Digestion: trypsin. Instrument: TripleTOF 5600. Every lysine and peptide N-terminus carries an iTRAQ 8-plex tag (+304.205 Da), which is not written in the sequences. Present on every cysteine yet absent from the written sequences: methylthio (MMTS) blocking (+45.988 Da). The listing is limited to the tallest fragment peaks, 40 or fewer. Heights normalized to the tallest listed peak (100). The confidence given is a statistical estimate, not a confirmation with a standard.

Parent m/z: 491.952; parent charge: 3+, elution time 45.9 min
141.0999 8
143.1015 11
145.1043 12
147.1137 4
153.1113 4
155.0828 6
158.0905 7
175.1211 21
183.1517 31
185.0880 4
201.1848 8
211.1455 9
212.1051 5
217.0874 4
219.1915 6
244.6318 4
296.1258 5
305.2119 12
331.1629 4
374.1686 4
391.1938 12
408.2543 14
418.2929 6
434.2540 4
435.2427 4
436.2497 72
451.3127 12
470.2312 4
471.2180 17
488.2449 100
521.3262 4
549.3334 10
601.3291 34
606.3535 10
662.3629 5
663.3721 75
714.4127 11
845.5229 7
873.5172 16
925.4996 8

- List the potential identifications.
  MIGGPILPSER
Chance of being right: 99%

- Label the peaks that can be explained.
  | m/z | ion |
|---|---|
| 155.08 | internal GP |
| 158.09 | y1-NH3 |
| 175.12 | y1 |
| 211.15 | internal PI |
| 305.21 | cleaved tag |
| 374.17 | y3-NH3 |
| 391.19 | y3 |
| 408.25 | a1 |
| 436.25 | b1 |
| 470.23 | y4-H2O |
| 471.22 | y4-NH3 |
| 488.24 | y4 |
| 549.33 | b2 |
| 601.33 | y5 |
| 606.35 | b3 |
| 663.37 | b4 |
| 714.41 | y6 |
| 845.52 | a6 |
| 873.52 | b6 |
| 925.50 | y9 |

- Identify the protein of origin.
  Alpha-aminoadipic semialdehyde dehydrogenase (ALDH7A1, P49419), residues 163 to 173.

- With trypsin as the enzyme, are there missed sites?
  There are none.

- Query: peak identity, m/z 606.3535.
  The ion at m/z 606.3535 is b3, corresponding to the first 3 residues (MIG), charge 1+.

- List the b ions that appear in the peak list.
  b1, b2, b3, b4 and b6.